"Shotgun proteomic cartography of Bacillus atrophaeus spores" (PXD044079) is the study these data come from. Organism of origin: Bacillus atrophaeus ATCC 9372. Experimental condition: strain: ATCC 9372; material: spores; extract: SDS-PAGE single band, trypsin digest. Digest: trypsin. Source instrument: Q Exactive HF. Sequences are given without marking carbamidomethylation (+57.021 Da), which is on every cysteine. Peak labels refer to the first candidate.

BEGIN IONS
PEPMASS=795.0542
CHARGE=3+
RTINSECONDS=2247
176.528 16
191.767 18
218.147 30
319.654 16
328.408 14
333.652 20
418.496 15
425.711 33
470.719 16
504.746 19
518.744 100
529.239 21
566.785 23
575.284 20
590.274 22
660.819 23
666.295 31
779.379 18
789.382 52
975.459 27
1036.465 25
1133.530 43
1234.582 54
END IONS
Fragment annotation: 218.147 [y2] | 590.274 [y5] | 975.459 [y8] | 1133.530 [y10] | 1234.582 [y11] | 529.239 [b4] | 666.295 [b5] | 333.652 [b5++] | 779.379 [b6] | 425.711 [b7++] | 1036.465 [b9] | 518.744 [b9++] | 575.284 [b10++] | 660.819 [b12-NH3++] | 789.382 [precursor-NH3+++]
First choice: QREDHIAGEITSAEQKNEEAK
Confidence in the match: strong
Modifications: none | Chemical formula: C97H159N31O39 | Calculated monoisotopic mass: 2382.1411 Da | Intensity explained: 79% | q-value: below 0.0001 | Protein match: ATP synthase subunit b (atpF, A0ABN3ZDJ2) | Location: 47-67 | Observed mass: 2382.141 Da